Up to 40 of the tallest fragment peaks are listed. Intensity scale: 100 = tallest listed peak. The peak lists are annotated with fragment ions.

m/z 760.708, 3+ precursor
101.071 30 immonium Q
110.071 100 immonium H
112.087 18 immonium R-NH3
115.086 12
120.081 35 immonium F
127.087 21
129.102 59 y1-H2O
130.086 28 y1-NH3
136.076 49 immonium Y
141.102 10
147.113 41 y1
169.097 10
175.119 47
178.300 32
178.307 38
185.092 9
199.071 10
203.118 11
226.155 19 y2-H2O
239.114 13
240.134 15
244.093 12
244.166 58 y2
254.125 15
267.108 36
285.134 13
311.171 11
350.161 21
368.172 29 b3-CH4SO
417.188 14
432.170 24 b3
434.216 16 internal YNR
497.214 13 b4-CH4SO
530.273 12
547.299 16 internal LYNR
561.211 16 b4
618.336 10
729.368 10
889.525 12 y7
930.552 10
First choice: M(+15.99)FHESTQSDQALYNRLVPK (fairly high, 90%)
Chemical formula: C99H154N28O32S | Calculated mass: 2279.1005 Da | Share of listed intensity explained: 59% | Cleavages seen: 5 of 18 | Source protein: C-1-tetrahydrofolate synthase, cytoplasmic (O3P69_012202, A0AAW0TC43) | Position in protein: 542-560

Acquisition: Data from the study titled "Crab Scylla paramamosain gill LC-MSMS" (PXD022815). Sample: Scylla paramamosain. The protease used was trypsin. The instrument was Orbitrap Fusion Lumos, and the fragmentation method was HCD.